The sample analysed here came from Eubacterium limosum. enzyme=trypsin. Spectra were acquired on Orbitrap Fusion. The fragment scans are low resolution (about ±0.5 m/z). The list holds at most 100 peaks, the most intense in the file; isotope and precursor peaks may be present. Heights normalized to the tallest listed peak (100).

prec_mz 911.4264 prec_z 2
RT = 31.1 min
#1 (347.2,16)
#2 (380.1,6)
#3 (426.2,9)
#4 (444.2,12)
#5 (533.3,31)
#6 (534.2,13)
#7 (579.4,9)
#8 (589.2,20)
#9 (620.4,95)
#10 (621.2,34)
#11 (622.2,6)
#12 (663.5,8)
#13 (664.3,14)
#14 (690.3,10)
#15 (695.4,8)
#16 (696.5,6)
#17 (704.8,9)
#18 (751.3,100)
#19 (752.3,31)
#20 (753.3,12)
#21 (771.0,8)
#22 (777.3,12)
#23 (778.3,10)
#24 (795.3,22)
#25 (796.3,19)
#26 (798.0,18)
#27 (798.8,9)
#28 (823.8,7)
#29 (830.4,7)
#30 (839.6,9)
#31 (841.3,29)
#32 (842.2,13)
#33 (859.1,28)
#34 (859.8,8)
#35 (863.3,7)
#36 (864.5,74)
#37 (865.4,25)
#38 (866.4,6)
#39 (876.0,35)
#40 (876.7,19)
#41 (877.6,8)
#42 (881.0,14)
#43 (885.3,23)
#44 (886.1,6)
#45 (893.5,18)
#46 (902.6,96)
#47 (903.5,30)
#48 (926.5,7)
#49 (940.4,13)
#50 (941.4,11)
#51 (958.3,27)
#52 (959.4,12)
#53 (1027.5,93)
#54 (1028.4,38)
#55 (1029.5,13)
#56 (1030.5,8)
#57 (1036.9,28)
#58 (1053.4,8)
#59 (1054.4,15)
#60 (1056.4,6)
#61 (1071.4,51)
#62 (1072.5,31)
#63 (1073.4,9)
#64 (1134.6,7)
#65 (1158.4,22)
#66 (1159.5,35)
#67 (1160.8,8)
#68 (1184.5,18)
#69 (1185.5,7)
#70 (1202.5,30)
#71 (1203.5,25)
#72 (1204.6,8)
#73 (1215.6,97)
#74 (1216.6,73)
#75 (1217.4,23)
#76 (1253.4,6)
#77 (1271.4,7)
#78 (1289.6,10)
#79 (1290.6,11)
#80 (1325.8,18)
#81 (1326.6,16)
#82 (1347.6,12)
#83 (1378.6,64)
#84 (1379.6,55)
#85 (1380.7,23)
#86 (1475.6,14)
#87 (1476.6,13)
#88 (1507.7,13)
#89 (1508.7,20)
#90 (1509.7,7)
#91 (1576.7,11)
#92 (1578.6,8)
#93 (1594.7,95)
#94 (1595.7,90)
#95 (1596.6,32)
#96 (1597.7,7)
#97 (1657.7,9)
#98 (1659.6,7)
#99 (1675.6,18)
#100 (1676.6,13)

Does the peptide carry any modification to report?
No, nothing to report.

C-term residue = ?
That is lysine (K).

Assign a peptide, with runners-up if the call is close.
* VQSEYGMYLMSGETVK [99%]

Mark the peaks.
347.2	y3
533.3	y5
620.4	y6
751.3	y7
864.5	y8
1027.5	y9
1158.4	y10
1215.6	y11
1378.6	y12
1507.7	y13
1594.7	y14
798.0	y14++
444.2	b4
664.3	b6
795.3	b7
958.3	b8
1071.4	b9
1202.5	b10
1289.6	b11
1475.6	b13
1576.7	b14
1675.6	b15
426.2	b4-H2O
589.2	b5-H2O
777.3	b7-H2O
940.4	b8-H2O
1053.4	b9-H2O
1054.4	b9-NH3
1184.5	b10-H2O
1271.4	b11-H2O
1657.7	b15-H2O
902.6	precursor-H2O++
534.2	y5 isotope
621.2	y6 isotope
752.3	y7 isotope
865.4	y8 isotope
959.4	b8 isotope
1028.4	y9 isotope
1072.5	b9 isotope
1203.5	b10 isotope
1216.6	y11 isotope
1379.6	y12 isotope
1476.6	b13 isotope
1595.7	y14 isotope
1676.6	b15 isotope

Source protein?
Bacterial Pleckstrin homology domain-containing protein (B2M23_00195, A0AAC9QY25), residues 28 to 43.

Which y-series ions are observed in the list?
y3, y5, y6, y7, y8, y9, y10, y11, y12, y13 and y14.

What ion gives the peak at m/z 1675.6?
The identity of the m/z 1675.6 peak is b15: the first 15 residues (VQSEYGMYLMSGETV), charge 1+.